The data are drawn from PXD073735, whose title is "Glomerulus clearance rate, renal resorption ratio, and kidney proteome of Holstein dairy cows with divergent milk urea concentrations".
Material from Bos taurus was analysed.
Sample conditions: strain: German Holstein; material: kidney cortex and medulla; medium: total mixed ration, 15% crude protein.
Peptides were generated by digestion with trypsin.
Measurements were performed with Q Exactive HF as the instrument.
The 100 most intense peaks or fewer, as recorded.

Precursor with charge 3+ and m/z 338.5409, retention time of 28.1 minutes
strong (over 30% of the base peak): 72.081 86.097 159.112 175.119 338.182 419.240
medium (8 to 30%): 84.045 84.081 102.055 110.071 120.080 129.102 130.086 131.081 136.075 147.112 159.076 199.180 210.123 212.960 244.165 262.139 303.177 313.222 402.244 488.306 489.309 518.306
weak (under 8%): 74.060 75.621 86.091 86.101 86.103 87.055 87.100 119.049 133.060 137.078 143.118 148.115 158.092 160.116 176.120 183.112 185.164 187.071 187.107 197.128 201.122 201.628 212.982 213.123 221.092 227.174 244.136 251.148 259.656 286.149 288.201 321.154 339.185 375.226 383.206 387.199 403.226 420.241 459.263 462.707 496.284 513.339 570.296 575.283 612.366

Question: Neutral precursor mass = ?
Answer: Multiplying (m/z − 1.00728) by 3 gives a neutral mass of 1012.601 Da.

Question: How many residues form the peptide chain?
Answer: Length: 9 residues.

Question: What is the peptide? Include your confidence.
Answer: KALLGEVQR, 0.85; else something unlisted, 0.15

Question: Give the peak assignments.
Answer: 175.119 [y1]; 303.177 [y2]; 402.244 [y3]; 201.628 [y3 2+]; 313.222 [b3]; 612.366 [b6]; 158.092 [y1-NH3]; 286.149 [y2-NH3]; 570.296 [y5-H2O]; 183.112 [b2-NH3]; 72.081 [immonium V]; 84.045 [immonium E-H2O]; 84.081 [immonium K-NH3]; 86.097 [immonium L/I]; 102.055 [immonium E]; 176.120 [y1 isotope]

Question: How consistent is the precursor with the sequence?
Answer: Theory gives m/z 338.5416; the error is then -2.0 ppm.

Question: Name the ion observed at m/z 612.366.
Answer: m/z 612.366 is due to b6, that is, the first 6 residues (KALLGE), charge 1+.